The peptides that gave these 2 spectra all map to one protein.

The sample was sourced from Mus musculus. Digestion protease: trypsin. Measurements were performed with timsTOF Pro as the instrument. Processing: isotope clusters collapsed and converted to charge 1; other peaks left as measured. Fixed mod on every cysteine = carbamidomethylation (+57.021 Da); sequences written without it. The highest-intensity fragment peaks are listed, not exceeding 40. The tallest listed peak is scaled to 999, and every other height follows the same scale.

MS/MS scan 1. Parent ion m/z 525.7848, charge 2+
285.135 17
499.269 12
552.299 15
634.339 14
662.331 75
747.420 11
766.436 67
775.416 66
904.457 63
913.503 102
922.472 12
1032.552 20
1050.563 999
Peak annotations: b2 (285.135), b3 (499.269), y4 (552.299), a4 (634.339), b4 (662.331), a5 (747.420), y5 (766.436), b5 (775.416), b6 (904.457), y6 (913.503), prec (1050.563)
Top hit: HFK(+86.04)YLEK (prob. 0.90)

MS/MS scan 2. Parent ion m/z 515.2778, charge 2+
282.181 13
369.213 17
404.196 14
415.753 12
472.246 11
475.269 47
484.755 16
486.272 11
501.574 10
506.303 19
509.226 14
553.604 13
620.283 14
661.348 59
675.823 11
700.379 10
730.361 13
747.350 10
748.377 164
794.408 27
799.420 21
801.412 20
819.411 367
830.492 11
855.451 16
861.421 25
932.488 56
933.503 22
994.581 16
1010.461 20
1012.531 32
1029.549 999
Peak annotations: b3 (282.181), b4 (369.213), y4 (475.269), y5 (661.348), y6-H2O (730.361), y6 (748.377), y7-H2O (801.412), y7 (819.411), b8 (855.451), y8 (932.488), prec (1029.549)
Top hit: PLASWTAQR (prob. 0.99)

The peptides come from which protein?
Peroxisomal acyl-coenzyme A oxidase 3 (Acox3, Q9EPL9).

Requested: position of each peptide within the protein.
HFKYLEK (140-146), PLASWTAQR (409-417).

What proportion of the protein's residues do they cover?
Together they cover 16 out of 700 residues (2%).